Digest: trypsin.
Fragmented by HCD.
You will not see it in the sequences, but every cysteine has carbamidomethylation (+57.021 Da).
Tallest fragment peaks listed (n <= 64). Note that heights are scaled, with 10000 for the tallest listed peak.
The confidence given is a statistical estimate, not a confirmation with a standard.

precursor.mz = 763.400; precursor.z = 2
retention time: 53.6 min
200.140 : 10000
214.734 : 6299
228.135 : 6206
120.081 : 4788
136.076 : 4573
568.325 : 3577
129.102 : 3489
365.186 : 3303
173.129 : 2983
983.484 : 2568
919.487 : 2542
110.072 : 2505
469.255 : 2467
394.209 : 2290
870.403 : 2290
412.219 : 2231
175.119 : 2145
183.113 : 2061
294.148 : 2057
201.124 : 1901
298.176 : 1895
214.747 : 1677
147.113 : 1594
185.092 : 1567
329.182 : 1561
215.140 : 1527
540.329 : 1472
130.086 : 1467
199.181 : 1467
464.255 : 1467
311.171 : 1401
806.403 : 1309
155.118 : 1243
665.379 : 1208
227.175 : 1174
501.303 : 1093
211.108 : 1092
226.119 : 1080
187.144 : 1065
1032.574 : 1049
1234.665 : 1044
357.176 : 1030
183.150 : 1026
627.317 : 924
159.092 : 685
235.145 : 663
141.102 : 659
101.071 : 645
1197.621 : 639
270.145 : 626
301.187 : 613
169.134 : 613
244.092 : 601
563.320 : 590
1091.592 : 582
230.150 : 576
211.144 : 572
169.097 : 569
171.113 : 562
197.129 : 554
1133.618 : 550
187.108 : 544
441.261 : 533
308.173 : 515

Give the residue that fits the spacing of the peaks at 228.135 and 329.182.
Spacing 101.047 -> threonine (T), residue mass 101.048.

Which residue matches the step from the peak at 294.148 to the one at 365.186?
The difference is 71.038, which corresponds to alanine (A), residue mass 71.037.

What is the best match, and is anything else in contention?
* NLTTILNEYVAM(+15.99)K (prob. 99%)

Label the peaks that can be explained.
* 129.10 = y1-H2O
* 130.09 = y1-NH3
* 136.08 = imm(Y)
* 147.11 = y1
* 200.14 = a2
* 211.11 = b2-NH3
* 228.14 = b2
* 230.15 = y2-CH4SO
* 294.15 = y2
* 301.19 = a3
* 311.17 = b3-H2O
* 329.18 = b3
* 357.18 = LNE internal
* 365.19 = y3
* 412.22 = b4-H2O
* 464.26 = y4
* 563.32 = y5-CH4SO
* 627.32 = y5
* 806.40 = y7-CH4SO
* 870.40 = y7
* 919.49 = y8-CH4SO
* 983.48 = y8
* 1032.57 = y9-CH4SO
* 1133.62 = y10-CH4SO
* 1197.62 = y10
* 1234.67 = y11-CH4SO

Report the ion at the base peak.
The ion at m/z 200.140 is a2, corresponding to the first 2 residues (NL), charge 1+, minus CO.